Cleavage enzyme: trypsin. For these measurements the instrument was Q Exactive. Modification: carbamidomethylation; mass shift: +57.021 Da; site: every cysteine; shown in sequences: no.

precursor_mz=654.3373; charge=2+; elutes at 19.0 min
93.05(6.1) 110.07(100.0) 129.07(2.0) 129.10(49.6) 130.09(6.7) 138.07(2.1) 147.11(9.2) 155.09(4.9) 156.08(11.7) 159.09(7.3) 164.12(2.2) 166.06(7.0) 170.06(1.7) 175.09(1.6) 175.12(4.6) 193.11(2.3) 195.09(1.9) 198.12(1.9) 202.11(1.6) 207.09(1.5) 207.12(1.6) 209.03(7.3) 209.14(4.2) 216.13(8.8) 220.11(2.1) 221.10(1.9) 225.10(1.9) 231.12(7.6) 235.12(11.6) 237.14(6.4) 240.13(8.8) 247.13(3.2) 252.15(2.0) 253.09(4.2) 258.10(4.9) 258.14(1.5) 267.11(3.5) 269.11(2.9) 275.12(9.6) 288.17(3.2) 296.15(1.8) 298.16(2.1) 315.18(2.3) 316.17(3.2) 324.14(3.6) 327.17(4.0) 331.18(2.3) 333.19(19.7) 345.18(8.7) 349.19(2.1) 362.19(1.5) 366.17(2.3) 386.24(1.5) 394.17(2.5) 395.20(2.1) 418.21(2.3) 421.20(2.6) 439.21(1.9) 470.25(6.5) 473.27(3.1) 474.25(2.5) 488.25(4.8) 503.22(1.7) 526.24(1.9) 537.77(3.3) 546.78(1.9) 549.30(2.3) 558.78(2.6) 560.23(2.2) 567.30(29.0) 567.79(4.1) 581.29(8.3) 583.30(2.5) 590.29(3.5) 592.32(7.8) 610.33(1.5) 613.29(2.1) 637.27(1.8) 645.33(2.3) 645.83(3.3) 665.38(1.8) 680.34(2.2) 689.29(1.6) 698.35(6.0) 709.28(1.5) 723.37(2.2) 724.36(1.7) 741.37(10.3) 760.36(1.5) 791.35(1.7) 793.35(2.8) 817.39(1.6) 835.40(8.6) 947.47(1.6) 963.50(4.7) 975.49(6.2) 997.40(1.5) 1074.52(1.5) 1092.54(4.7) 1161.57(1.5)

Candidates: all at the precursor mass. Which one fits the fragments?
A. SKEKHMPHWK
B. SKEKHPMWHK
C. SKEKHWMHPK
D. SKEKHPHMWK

Chosen: A (SKEKHMPHWK). Matched b and y fragment ions: 19 for A, 14 for B, 13 for C and 16 for D.

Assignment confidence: high, 99%
Marked peaks: 110.07: Imm-H, 129.10: y1-H2O, 567.30: y4, 333.19: y2, 235.12: internal-PH, 741.37: b6, 147.11: y1, 240.13: internal-KE-H2O, 216.13: b2, 345.18: b3, 835.40: y6, 581.29: b9++, 592.32: b5-H2O, 159.09: Imm-W, 130.09: y1-NH3, 470.25: y3, 975.49: b8, 698.35: y5, 488.25: b8++, 963.50: y7, 1092.54: y8, 327.17: b3-H2O, 324.14: internal-HW, 645.83: prec-NH3++, 537.77: y8-H2O++, 316.17: y2-NH3, 473.27: b4, 269.11: internal-HM, 421.20: internal-PHW, 315.18: y2-H2O, 418.21: y6++, 645.33: prec-H2O++, 395.20: internal-EKH, 546.78: y8++, 198.12: b2-H2O, 526.24: internal-EKHM, 296.15: internal-HW-CO, 207.12: internal-PH-CO, 258.14: internal-KE, 1161.57: b9, 610.33: b5, 362.19: b6-H2O++, 386.24: internal-KEK